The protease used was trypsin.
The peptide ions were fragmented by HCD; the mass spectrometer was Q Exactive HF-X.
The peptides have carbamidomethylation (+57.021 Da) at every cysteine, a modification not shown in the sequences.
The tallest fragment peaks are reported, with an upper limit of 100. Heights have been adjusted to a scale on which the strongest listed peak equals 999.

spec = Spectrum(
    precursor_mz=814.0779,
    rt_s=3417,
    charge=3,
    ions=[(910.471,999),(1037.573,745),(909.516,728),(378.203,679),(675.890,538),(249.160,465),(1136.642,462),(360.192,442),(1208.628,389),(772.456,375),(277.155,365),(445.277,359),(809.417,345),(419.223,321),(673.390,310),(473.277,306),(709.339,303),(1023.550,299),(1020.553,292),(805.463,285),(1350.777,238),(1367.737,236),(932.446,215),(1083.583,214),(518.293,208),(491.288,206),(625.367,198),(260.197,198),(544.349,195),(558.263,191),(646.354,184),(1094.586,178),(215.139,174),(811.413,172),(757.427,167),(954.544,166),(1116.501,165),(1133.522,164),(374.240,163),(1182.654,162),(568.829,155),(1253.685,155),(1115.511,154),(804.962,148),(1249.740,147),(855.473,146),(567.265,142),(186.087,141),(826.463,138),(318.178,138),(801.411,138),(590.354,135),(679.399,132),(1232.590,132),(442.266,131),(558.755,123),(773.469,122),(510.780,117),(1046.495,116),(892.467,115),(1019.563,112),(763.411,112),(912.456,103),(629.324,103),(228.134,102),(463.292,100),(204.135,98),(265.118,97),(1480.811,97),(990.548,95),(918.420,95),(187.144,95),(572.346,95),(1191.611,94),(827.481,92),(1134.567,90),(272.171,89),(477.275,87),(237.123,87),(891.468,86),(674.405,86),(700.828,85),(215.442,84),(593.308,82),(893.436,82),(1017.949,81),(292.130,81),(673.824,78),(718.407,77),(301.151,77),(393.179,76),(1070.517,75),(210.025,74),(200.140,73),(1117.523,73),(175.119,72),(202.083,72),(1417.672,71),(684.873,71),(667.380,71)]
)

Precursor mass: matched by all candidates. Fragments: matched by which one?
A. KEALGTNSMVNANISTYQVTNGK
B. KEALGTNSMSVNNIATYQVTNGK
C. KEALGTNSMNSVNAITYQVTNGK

C fits best.

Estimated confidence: almost certain
Fragment ions:
204.14 → y2
318.18 → y3
419.22 → y4
518.29 → y5
646.35 → y6
809.42 → y7
910.47 → y8
1023.55 → y9
1094.59 → y10
1208.63 → y11
442.27 → b4
801.41 → b8
932.45 → b9
1046.50 → b10
1133.52 → b11
567.27 → b11(2+)
1232.59 → b12
673.82 → b13(2+)
1417.67 → b14
709.34 → b14(2+)
301.15 → y3-NH3
629.32 → y6-NH3
893.44 → y8-NH3
1191.61 → y11-NH3
811.41 → y15-H2O(2+)
1115.51 → b11-H2O
1116.50 → b11-NH3
558.26 → b11-H2O(2+)
558.76 → b11-NH3(2+)
700.83 → b14-NH3(2+)
360.19 → int. ITY-H2O
378.20 → int. ITY
393.18 → int. TYQ